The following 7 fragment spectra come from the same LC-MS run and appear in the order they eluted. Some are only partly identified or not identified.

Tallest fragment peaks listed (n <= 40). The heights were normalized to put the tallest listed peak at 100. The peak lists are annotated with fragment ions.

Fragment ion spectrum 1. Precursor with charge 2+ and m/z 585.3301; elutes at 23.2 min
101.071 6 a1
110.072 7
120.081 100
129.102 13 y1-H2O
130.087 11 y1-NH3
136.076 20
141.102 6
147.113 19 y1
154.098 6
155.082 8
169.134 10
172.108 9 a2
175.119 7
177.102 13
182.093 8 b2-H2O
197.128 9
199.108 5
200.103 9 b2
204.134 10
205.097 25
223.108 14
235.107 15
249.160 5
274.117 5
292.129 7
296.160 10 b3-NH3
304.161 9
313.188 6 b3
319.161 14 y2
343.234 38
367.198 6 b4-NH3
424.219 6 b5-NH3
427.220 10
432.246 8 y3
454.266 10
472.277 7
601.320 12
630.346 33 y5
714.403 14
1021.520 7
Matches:
1. QALAGVPTID[+57.0215]K: 75%

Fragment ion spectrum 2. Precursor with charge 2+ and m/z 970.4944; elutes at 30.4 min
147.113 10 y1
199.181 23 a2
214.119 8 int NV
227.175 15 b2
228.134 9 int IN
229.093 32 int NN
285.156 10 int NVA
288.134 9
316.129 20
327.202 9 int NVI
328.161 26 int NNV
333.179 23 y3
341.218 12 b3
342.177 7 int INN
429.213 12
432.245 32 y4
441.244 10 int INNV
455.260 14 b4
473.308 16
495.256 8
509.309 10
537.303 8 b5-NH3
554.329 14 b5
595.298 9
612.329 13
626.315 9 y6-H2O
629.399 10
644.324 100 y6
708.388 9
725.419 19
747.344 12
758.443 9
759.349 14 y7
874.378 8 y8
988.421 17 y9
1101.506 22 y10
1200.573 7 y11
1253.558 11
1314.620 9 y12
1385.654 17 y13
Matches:
1. LINNVANVINDDPDVGEK at M+1: 99%
Calculated mass: 1937.9694 Da
Matched intensity: 74%
Cleavages seen: 14 of 17

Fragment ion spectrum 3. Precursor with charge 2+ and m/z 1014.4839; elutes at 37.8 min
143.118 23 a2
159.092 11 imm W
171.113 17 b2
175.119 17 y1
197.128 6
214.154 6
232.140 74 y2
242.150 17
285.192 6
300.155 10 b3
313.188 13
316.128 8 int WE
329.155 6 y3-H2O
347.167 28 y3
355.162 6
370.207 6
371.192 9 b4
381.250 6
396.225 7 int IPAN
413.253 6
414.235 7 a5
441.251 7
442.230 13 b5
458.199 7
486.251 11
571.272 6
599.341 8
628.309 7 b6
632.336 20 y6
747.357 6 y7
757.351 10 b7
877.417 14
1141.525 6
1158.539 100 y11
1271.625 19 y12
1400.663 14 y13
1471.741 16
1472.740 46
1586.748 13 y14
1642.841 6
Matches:
1. GLEAAWEIPANEDTAIN[+0.9840]GR: 99%
Calculated mass: 2026.9596 Da
Precursor mass error: -3.1 ppm
Matched intensity: 68%
Cleavages seen: 12 of 18

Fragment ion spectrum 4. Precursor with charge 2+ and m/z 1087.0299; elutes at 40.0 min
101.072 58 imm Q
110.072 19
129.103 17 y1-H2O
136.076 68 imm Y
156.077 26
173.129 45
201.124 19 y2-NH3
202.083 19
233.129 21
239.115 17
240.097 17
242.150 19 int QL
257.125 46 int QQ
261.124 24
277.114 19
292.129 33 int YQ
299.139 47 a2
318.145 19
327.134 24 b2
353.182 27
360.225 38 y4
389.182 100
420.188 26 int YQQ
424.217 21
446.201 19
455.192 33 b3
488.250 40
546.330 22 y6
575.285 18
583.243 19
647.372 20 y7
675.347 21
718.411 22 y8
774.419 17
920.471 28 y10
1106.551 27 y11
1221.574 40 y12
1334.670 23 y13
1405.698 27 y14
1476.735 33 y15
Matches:
1. YYQQLAALDWSDATSVAAAK at M+1: 85%
Calculated mass: 2171.0535 Da
Matched intensity: 57%
Cleavages seen: 12 of 19

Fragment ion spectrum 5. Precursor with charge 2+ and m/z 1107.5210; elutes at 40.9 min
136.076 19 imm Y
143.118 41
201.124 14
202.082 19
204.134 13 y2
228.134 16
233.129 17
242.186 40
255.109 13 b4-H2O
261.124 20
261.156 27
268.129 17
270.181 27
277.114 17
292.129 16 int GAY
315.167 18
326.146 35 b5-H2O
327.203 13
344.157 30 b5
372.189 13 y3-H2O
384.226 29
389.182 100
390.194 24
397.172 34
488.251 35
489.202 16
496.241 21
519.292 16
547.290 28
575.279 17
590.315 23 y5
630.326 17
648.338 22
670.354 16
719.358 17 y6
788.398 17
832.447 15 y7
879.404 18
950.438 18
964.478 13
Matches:
1. SGAGAYVC[+57.0215]GEETSLLESLE[+57.0215]GK: 25%
2. SGAGAYVC[+57.0215]GEETSLLESLEGK[+57.0215]: 15%
These differ only in where the modification sits.

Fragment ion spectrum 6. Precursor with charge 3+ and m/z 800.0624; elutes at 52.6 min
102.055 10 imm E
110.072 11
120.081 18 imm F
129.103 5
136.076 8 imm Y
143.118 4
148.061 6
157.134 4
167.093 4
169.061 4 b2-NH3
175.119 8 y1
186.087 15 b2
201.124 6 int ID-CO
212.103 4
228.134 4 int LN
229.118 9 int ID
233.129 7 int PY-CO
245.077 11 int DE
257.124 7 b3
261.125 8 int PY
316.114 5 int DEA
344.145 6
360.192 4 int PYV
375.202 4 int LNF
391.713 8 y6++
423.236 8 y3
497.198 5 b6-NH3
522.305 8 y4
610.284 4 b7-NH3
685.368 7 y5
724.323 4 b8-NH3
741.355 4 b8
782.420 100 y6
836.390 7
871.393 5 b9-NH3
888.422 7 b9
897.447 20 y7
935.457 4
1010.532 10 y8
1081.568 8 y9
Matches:
1. ANAEGALNFIDEAALDPYVFTR at M+1: 99%
Calculated mass: 2396.1648 Da
Matched intensity: 86%
Cleavages seen: 12 of 21

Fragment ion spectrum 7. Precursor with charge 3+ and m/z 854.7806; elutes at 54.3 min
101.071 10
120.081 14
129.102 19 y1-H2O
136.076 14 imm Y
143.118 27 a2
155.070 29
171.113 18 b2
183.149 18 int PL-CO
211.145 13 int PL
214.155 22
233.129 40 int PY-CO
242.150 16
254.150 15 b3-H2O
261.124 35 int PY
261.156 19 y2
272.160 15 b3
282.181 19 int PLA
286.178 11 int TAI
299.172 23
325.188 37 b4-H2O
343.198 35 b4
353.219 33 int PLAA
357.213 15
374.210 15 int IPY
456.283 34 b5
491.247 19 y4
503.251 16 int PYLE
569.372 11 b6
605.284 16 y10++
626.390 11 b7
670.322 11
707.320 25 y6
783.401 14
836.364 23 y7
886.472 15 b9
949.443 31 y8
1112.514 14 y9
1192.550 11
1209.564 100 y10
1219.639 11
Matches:
1. AVTAILGMEPLAAIPYLESETENK at M+2: 99%
Calculated mass: 2559.3142 Da
Matched intensity: 80%
Cleavages seen: 14 of 23

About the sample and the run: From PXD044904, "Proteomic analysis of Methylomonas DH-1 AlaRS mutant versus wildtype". The sample material stems from Methylomonas sp. Cell lysate proteins (100 µg) in TEAB reduced with DTT, alkylated with IAA, trypsin-digested, desalted on Oasis HLB; nanoLC on PepMap C18 50 cm, 130 min gradient; Q Exactive Plus positive mode, data-dependent top 12. Cleavage enzyme: trypsin. Fragmentation was carried out by HCD, with Q Exactive Plus as the instrument.